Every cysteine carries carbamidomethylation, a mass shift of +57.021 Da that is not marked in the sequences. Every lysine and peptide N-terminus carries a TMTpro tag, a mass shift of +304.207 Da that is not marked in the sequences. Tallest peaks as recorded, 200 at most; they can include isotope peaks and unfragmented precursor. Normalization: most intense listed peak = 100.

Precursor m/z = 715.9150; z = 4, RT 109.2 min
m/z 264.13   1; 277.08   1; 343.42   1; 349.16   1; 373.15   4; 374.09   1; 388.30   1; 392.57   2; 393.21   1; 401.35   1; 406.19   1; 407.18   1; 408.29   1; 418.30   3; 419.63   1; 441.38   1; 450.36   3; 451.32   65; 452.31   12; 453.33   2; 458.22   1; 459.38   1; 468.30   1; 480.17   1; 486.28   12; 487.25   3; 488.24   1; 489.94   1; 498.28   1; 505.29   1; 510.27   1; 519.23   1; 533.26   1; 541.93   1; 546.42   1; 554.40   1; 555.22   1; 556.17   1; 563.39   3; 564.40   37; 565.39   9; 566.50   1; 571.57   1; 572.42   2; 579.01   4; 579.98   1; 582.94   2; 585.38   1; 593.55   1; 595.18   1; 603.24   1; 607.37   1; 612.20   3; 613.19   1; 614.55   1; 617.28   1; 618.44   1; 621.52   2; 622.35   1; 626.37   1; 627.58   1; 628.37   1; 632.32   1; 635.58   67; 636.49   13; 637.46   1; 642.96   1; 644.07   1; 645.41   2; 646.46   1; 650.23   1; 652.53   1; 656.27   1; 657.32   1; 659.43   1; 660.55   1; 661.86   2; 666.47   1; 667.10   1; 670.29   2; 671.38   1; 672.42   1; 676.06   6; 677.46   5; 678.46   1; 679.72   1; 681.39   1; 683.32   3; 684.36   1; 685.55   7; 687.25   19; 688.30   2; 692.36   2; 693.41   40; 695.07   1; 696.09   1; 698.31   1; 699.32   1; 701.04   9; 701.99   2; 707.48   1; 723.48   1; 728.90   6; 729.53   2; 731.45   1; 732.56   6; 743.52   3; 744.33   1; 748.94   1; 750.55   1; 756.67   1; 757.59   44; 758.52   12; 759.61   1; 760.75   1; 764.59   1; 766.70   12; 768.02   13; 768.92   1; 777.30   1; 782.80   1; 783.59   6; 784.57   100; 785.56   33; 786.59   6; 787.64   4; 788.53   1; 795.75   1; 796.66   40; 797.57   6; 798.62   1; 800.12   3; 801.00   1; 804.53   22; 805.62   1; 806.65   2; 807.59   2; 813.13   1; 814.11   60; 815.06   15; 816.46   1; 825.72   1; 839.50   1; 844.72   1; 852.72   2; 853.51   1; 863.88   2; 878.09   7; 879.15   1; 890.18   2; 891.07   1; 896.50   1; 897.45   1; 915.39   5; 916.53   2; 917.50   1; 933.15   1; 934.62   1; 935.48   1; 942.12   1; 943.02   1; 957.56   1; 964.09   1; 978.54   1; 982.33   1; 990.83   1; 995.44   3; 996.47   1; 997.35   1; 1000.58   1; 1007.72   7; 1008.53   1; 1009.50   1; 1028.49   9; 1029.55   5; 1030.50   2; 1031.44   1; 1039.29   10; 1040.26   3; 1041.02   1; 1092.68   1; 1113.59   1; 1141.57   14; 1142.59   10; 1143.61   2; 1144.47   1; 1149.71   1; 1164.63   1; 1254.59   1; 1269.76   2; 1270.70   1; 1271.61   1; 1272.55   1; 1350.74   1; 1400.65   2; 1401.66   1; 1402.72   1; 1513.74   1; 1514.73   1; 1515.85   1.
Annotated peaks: 451.32: y1 +K, 564.40: y2 +I, 677.46: y3 +L, 806.65: y4 +E, 796.66: y11 2+, 1039.29: y15 2+, 418.30: b1 +I, 685.55: b4 +PGI, 784.57: b5 +V, 635.58: b9 2+, 1028.49: b7 or b16 2+, 452.31: y1 isotope, 565.39: y2 isotope, 678.46: y3 isotope, 785.56: b5 isotope
Best candidate: IPGIVPM(+15.99)QIPSPEVFEELIK 99%
Modified residues: oxidation on M7
Theoretical neutral mass: 2859.6317 Da
Mass error: -0.3 ppm
Explained intensity: 43%
Bonds covered: 8 of 19
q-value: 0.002
Protein match: Retinol-binding protein 3 (RBP3, P10745)
Observed mass: 2859.631 Da
Residues the ladder does not order: P2-I4, P6-I9, P10-E16

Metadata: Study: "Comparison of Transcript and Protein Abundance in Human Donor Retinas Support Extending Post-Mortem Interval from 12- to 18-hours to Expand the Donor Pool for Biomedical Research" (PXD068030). Organism(s): Homo sapiens. Retina punches were lysed in SDS/TEAB by bead beating and sonication, then S-Trap trypsin digested and TMTpro 16-plex labelled. The mixture was split into 20 online high-pH fractions, then run on low-pH 140-min RP LC on an Orbitrap Eclipse with SPS-MS3. Experimental condition: material: retina (macular punch inferior to fovea); mixed in multiplex: post-mortem interval 12 h and 18 h, 7 donors; fraction: high pH fraction 31% acetonitrile. The proteins were cleaved with trypsin. Peptides were fragmented with CID and the spectra were recorded on Orbitrap Eclipse. Fragment masses are of low resolution, good to about 0.5 m/z.